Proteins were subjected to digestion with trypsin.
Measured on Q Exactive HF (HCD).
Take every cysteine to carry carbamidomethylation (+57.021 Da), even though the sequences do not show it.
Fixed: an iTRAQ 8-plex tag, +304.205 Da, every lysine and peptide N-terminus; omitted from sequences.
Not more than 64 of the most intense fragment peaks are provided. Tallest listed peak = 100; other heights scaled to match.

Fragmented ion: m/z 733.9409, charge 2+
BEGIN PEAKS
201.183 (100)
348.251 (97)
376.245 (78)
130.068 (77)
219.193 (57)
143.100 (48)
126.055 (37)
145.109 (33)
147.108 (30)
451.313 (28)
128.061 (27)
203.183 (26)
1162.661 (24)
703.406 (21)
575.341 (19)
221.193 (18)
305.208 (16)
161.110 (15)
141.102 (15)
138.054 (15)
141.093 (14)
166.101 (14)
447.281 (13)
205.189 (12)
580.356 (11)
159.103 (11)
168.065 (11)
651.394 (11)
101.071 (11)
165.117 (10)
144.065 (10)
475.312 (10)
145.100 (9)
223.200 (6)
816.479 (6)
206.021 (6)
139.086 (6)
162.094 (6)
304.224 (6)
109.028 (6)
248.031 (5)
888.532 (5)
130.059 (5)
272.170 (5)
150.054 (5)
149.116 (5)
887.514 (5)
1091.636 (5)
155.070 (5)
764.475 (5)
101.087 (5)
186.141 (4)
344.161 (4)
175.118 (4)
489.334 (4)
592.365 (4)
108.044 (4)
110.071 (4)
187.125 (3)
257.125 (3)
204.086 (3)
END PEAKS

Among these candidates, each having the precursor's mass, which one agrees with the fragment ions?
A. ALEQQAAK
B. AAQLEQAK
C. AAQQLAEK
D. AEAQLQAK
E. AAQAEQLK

The answer is C.

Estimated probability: 0.99
Assigned peaks:
348.251  a1
376.245  b1
451.313  y1
703.406  b4
575.341  b3
305.208  intact tag
447.281  b2
580.356  y2
651.394  y3
101.071  immonium Q
816.479  b5
887.514  b6
1091.636  y7
764.475  y4